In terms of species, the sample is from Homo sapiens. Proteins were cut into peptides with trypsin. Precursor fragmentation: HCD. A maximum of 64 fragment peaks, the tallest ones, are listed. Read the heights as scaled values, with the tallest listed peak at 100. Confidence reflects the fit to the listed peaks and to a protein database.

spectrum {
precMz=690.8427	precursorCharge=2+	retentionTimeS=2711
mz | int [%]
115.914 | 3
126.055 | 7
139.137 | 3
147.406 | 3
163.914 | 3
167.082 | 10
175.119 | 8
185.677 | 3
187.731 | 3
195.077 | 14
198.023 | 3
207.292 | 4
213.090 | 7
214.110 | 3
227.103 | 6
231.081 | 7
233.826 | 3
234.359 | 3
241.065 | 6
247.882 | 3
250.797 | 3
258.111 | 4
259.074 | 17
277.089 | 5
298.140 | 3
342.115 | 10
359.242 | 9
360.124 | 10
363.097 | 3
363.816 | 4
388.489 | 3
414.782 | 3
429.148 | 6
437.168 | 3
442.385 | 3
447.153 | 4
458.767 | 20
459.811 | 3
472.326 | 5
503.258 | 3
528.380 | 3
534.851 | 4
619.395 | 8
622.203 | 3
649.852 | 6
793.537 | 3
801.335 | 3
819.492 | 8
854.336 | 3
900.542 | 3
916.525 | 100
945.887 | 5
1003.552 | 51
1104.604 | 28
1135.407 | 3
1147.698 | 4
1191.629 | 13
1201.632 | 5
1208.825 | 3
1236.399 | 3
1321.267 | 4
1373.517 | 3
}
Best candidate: [Acetyl]-M[Oxidation]STSPEAFLALR [99%]
Molecular formula: C60H97N15O20S | Precursor error: -3.4 ppm | Intensity explained: 60% | Backbone bonds with an ion: 8 of 11 | Precursor neutral mass: 1379.671 Da | Residues whose order the peaks leave open: P5-A7, A10-L11
Fragment assignments:
y1 +R	175.119
y3 +AL	359.242
y4 +L	472.326
y5 +F	619.395
y8 +PEA	916.525
y8^2	458.767
y9 +S	1003.552
y10 +T	1104.604
y11 +S	1191.629
b2 +[Acetyl]-M[Oxidation]S	277.089
b2-CH4SO	213.090
b2-H2O	259.074
b3-H2O	360.124
b4-H2O	447.153
int. PE	227.103
int. PEA	298.140